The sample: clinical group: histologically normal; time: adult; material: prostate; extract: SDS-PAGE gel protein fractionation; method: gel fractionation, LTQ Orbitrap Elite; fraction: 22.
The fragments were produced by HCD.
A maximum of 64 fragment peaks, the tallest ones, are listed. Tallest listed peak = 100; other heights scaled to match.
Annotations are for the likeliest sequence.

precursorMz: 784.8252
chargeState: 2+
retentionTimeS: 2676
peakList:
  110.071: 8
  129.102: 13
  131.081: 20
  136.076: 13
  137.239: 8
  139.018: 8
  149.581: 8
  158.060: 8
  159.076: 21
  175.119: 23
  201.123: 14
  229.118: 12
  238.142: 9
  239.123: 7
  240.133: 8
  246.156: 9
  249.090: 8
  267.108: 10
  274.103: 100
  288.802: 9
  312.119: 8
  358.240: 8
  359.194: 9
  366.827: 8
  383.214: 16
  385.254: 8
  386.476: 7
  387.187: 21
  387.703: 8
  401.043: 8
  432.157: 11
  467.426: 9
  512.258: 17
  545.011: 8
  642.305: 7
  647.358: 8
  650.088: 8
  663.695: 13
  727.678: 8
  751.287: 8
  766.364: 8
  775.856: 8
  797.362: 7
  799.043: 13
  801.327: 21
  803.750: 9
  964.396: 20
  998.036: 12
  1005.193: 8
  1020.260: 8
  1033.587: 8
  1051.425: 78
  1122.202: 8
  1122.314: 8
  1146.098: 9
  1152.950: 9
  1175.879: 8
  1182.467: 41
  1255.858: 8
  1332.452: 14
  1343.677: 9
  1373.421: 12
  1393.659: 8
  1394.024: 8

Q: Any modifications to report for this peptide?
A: Yes, the peptide is modified: carbamidomethylation on C8 and deamidation on Q10.

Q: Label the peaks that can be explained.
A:
y1 +R 175.119
y2 +A 246.156
y3 +H 383.214
y4 +Q[Deamidated] 512.258
y6 +C[Carbamidomethyl]E 801.327
y7 +Y 964.396
y8 +S 1051.425
y9 +M 1182.467
b2 +AS 159.076
b3 +D 274.103
b4 +L 387.187
a2 131.081
a4 359.194
int(DL-CO) 201.123
int(DL) 229.118
int(Q[Deamidated]H) 267.108
H immonium 110.071
Y immonium 136.076

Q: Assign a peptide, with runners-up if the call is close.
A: ASDLMSYC[Carbamidomethyl]EQ[Deamidated]HAR (99%)

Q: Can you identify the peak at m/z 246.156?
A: The peak at m/z 246.156 is assigned to y2, which represents the last 2 residues (AR), charge 1+.

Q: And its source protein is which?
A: Guanine nucleotide-binding protein G(I)/G(S)/G(O) subunit gamma-7 (GNG7, O60262), residues 32 to 44.